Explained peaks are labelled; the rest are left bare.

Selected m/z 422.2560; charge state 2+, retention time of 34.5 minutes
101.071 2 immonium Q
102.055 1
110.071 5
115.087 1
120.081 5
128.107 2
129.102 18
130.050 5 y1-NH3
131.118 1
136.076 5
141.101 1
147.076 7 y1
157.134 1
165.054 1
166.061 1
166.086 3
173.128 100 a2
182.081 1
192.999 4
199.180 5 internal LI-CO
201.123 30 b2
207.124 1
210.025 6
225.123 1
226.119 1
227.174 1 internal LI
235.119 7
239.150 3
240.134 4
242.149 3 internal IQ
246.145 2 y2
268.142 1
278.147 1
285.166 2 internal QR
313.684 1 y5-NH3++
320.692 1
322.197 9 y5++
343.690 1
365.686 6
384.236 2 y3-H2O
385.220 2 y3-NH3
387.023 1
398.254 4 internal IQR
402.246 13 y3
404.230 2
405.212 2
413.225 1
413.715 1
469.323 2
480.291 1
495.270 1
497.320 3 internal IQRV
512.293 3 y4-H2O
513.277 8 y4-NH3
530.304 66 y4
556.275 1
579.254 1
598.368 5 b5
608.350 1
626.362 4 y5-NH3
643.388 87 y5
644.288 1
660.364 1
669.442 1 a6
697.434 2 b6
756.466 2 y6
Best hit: SLIQRVQ, probability 98%
Mods: none
Molecular formula: C36H66N12O11
Monoisotopic mass: 842.4974 Da
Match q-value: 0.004
Protein match: G-protein-signaling modulator 1 (GPSM1, Q86YR5)
Residues: 635-641
Observed mass: 842.497 Da
Order not shown by the fragments: none

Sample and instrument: Taxon: Homo sapiens. Recorded for this sample: material: prefrontal cortex, sarkosyl-insoluble filament extract; clinical group: FTLD-TDP type C; extract: sarkosyl-insoluble, chymotrypsin digest; fraction: 2. The digesting enzyme was chymotrypsin. The measurements used Q Exactive Plus as the mass spectrometer and HCD for fragmentation.